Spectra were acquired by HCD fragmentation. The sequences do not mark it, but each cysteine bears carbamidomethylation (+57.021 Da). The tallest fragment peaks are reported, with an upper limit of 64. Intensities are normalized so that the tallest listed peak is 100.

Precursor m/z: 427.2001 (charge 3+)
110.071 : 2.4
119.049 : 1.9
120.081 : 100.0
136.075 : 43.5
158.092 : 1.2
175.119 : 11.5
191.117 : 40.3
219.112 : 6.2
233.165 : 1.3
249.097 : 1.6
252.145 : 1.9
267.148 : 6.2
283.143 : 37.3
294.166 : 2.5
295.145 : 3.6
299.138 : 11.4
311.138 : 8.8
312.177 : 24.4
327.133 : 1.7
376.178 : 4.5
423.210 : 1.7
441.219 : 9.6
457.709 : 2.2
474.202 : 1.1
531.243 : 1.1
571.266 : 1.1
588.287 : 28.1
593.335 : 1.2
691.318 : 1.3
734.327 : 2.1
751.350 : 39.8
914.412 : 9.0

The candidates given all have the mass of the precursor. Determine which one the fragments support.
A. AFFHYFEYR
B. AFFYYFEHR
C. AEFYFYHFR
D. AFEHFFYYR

AFFYYFEHR, candidate B. Matched ions (b and y): 5 for A, 10 for B, 1 for C and 3 for D.

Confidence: near certain
Matched peaks:
110.071,immonium H
120.081,immonium F
136.075,immonium Y
158.092,y1-NH3
175.119,y1
191.117,a2
219.112,b2
267.148,internal FF-CO
283.143,internal FY-CO
294.166,y2-H2O
295.145,internal FF
299.138,internal YY-CO
311.138,internal FY
312.177,y2
327.133,internal YY
376.178,y5++
423.210,y3-H2O
441.219,y3
457.709,y6++
474.202,internal FYY
531.243,y7++
571.266,y4-NH3
588.287,y4
734.327,y5-NH3
751.350,y5
914.412,y6